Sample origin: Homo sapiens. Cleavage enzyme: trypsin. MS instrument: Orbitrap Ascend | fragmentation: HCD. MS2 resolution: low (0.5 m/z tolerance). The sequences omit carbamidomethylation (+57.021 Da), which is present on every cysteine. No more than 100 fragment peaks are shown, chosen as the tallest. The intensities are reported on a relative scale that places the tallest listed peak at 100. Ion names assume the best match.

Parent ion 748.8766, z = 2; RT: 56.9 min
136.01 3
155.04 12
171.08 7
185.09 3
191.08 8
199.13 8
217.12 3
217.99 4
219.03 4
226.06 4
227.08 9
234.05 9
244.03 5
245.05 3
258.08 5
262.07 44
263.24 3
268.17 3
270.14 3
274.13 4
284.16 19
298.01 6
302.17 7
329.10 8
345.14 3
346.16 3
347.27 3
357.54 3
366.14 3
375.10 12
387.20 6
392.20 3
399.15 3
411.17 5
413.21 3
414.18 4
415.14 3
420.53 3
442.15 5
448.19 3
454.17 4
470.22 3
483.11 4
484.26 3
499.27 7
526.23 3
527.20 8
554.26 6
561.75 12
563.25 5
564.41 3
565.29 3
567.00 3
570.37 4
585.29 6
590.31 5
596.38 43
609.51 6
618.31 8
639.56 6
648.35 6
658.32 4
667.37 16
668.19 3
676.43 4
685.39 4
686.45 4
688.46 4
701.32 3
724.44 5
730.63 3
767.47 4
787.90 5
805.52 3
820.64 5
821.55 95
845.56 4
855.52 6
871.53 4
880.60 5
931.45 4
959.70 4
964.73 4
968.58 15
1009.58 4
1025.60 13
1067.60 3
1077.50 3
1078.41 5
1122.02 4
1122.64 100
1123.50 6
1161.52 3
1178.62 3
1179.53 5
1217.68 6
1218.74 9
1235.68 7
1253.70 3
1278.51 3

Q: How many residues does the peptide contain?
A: Residue count: 14.

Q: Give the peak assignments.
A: 155.04 = y1; 234.05 = a2; 244.03 = b2-H2O; 262.07 = b2; 268.17 = y2; 347.27 = a3; 375.10 = b3; 454.17 = b4-H2O; 499.27 = y4; 561.75 = y11^2; 596.38 = y5; 648.35 = a6; 658.32 = b6-H2O; 667.37 = y6; 668.19 = y6+i; 676.43 = b6; 724.44 = y7; 821.55 = y8; 968.58 = y9; 1025.60 = y10; 1122.64 = y11; 1123.50 = y11+i; 1217.68 = y12-H2O; 1218.74 = y12-NH3; 1235.68 = y12

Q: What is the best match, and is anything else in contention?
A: TCLPGFPGAPCAIK[Label:13C(6)15N(2)]
Probability correct: 0.99

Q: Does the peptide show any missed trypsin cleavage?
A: Missed cleavages: none.

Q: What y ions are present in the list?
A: y1, y2, y4, y5, y6, y7, y8, y9, y10, y11 and y12.

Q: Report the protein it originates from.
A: Host cell factor 1 (HCFC1, P51610), residues 1885 to 1898.

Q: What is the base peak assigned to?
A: For m/z 1122.64, the assignment is y11: the last 11 residues (PGFPGAPCAIK), charge 1+.